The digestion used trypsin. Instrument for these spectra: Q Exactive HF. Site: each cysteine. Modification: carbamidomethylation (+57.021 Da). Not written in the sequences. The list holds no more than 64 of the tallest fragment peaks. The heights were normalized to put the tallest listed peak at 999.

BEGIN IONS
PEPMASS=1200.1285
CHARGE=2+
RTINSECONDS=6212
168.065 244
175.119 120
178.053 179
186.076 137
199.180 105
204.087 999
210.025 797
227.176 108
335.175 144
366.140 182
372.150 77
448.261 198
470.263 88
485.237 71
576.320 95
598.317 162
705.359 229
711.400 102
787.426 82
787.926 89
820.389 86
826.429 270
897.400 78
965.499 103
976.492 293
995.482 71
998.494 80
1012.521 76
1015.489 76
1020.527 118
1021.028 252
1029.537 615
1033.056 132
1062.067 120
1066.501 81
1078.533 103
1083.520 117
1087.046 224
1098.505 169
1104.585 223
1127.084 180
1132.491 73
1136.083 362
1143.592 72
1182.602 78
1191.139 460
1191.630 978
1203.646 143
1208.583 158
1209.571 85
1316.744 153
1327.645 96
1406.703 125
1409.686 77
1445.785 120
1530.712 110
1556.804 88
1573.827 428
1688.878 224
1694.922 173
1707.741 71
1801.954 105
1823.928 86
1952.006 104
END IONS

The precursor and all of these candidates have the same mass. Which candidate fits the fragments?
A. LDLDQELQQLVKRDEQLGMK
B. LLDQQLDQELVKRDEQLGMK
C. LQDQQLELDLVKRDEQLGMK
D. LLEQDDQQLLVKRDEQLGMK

LLDQQLDQELVKRDEQLGMK, option B.

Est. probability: 99%
Fragment matches: y(3) at 335.18, y(4) at 448.26, y(5) at 576.32, y(6) at 705.36, y(7) at 820.39, y(8) at 976.49, y(9) at 1104.59, y(10) at 1203.65, y(11) at 1316.74, y(12) at 1445.79, y(13) at 1573.83, y(13)²⁺ at 787.43, y(14) at 1688.88, y(15) at 1801.95, y(16)²⁺ at 965.50, y(17)²⁺ at 1029.54, y(18)²⁺ at 1087.05, y(19)²⁺ at 1143.59, b(2) at 227.18, b(4) at 470.26, b(5) at 598.32, b(6) at 711.40, b(7) at 826.43, b(9) at 1083.52, b(14) at 1694.92, b(15) at 1823.93, b(16) at 1952.01, b(17)²⁺ at 1033.06, b(19)²⁺ at 1127.08, y(13)-NH3 at 1556.80, y(17)-H2O²⁺ at 1020.53, y(17)-NH3²⁺ at 1021.03, y(18)-NH3²⁺ at 1078.53, b(9)-NH3 at 1066.50, a(2) at 199.18, prec-H2O²⁺ at 1191.14, prec-NH3²⁺ at 1191.63, DQQ internal at 372.15, LDQQ internal at 485.24, y(13)²⁺ M+1 at 787.93